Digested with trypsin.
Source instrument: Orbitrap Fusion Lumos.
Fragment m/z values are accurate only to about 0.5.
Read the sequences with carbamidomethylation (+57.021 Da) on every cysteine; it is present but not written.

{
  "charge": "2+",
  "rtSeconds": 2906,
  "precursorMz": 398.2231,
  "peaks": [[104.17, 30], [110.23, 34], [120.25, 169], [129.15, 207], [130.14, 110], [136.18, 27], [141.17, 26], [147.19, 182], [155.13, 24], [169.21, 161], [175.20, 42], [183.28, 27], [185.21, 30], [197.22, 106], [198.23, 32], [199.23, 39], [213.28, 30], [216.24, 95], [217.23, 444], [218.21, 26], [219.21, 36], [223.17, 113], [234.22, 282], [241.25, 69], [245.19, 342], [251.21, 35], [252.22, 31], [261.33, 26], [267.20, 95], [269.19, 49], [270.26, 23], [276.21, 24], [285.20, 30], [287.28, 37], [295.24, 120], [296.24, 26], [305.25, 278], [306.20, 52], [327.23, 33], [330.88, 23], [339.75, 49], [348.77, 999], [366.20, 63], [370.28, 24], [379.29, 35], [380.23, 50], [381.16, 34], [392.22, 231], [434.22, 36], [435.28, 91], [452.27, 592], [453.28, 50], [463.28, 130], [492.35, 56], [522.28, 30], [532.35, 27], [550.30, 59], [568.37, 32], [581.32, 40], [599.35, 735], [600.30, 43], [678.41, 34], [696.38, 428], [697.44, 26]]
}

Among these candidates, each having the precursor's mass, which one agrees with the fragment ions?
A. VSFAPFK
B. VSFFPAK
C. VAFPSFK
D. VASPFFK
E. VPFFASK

E, i.e. VPFFASK.

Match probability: 99%
Assignments: 348.77 y6++, 599.35 y5, 452.27 y4, 696.38 y6, 234.22 y2, 305.25 y3, 129.15 y1-H2O, 147.19 y1, 120.25 immonium F, 169.21 a2, 197.22 b2, 216.24 y2-H2O, 435.28 y4-NH3, 453.28 y4 isotope, 600.30 y5 isotope, 287.28 y3-H2O, 678.41 y6-H2O, 697.44 y6 isotope